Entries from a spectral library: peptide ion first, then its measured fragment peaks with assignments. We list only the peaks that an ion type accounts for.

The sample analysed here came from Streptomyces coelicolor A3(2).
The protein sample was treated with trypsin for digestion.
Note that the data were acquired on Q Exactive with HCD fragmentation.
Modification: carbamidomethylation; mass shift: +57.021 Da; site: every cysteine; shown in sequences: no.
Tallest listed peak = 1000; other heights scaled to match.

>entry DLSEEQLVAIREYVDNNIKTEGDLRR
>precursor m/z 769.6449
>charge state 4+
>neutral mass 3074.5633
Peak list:
102.055 [31] (imm. E)
112.086 [29] (imm. R-NH3)
175.118 [239] (y1)
189.086 [81] (internal SE-CO)
199.070 [32] (internal SE-H2O)
201.122 [1000] (a2)
217.080 [108] (internal SE)
222.654 [53] (y3²⁺)
229.116 [170] (b2)
240.096 [49] (internal EQ-H2O)
258.107 [55] (internal EQ)
298.137 [75] (b3-H2O)
308.677 [24] (y5²⁺)
316.149 [34] (b3)
328.110 [22] (internal SEE-H2O)
346.121 [40] (internal SEE)
427.274 [27] (y3-NH3)
444.301 [104] (y3)
474.178 [24] (internal SEEQ)
487.768 [30] (y8²⁺)
616.353 [26] (y5)
649.843 [39] (y11-NH3²⁺)
658.353 [182] (y11²⁺)
660.004 [22] (y16³⁺)
715.870 [23] (y12²⁺)
721.378 [68] (y18³⁺)
754.399 [59] (y19³⁺)
792.093 [58] (y20³⁺)
828.427 [23] (y7-H2O)
834.779 [82] (y21³⁺)
846.436 [27] (y7)
877.794 [92] (y22³⁺)
920.814 [60] (y23³⁺)
949.825 [232] (y24³⁺)
957.510 [27] (y8-NH3)
974.531 [24] (y8)
Confidence: almost certain